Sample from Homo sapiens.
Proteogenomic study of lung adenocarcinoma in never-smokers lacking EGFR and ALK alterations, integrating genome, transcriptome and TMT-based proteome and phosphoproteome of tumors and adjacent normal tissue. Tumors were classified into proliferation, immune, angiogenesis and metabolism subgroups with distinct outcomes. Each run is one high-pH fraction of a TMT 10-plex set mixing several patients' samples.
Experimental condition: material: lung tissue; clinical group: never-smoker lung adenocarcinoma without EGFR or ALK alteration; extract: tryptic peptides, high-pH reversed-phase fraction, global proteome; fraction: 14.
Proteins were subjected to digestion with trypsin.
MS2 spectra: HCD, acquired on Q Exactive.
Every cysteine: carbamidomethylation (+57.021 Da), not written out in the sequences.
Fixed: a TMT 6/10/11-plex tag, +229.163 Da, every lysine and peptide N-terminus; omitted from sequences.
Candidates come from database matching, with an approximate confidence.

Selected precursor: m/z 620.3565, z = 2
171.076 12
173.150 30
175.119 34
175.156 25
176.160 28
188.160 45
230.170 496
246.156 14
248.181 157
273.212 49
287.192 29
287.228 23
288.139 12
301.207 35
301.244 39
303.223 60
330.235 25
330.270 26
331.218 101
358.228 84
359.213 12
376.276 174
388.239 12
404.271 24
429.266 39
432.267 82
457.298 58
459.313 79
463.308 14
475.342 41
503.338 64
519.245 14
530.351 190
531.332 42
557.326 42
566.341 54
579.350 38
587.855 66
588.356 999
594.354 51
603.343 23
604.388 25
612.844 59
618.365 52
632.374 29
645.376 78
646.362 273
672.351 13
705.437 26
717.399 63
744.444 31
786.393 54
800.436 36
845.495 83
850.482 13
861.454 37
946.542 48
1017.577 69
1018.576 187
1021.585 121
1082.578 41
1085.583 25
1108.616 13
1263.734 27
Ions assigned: y1+ +K = 376.276; y3+ +AM[+15.9949] = 594.354; b1+ +T = 331.218; b2+ +T = 432.267; b3+ +V = 531.332; b4+ +D = 646.362; b5+ +A = 717.399; y2-CH4SO+ = 459.313; y3-CH4SO+ = 530.351; y4-CH4SO+ = 645.376; y5-CH4SO+ = 744.444; y6-CH4SO+ = 845.495; b6-CH4SO+ = 800.436; a1+ = 303.223; a2+ = 404.271; a3+ = 503.338; a4+ = 618.365; prec-CH4SO++ = 588.356; whole tag = 230.170
Likeliest peptide: TTVDAM[+15.9949]K
Probability: 98%
Alternative assignments: none found
PTMs: oxidation on M6 | Molecular formula: C47[13C]8H96N10[15N]2O17S | Calculated mass: 1238.6946 Da | Matched intensity: 61% | Bond coverage: 6 of 6 | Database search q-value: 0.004 | Protein: Charged multivesicular body protein 5 (CHMP5, Q9NZZ3) | Protein positions: 104-110